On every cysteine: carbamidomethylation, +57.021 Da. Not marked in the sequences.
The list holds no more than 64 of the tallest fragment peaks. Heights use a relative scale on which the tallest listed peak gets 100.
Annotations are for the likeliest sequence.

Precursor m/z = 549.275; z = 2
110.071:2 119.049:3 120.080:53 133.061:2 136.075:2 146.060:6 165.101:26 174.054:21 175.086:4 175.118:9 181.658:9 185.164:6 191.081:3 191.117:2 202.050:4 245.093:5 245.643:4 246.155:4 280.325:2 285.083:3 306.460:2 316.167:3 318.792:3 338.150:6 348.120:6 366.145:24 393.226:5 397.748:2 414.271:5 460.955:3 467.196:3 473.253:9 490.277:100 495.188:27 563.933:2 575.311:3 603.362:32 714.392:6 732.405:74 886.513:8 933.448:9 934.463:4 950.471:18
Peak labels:
| m/z | ion |
|---|---|
| 175.118 | y1 +R |
| 246.155 | y2 +A |
| 393.226 | y3 +F |
| 490.277 | y4 +P |
| 245.643 | y4++ |
| 603.362 | y5 +L |
| 732.405 | y6 +E |
| 950.471 | y7 +W[Dioxidation] |
| 366.145 | b2 +FW[Dioxidation] |
| 495.188 | b3 +E |
| 473.253 | y4-NH3 |
| 714.392 | y6-H2O |
| 933.448 | y7-NH3 |
| 338.150 | a2 |
| 467.196 | a3 |
| 316.167 | internal PFA |
| 348.120 | internal W[Dioxidation]E |
| 120.080 | imm F |
Proposed peptide: FW[Dioxidation]ELPFAR
Match confidence: highly likely
Modifications: dioxidation on W2; Molecular formula: C54H72N12O13; Share of listed intensity explained: 75%; Observed mass: 1096.535 Da; Order taken from the database: none

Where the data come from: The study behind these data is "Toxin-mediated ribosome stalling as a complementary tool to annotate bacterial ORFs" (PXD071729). Taxonomy: Mycobacterium tuberculosis H37Rv. Protein cleavage by trypsin. Acquired on Orbitrap Eclipse.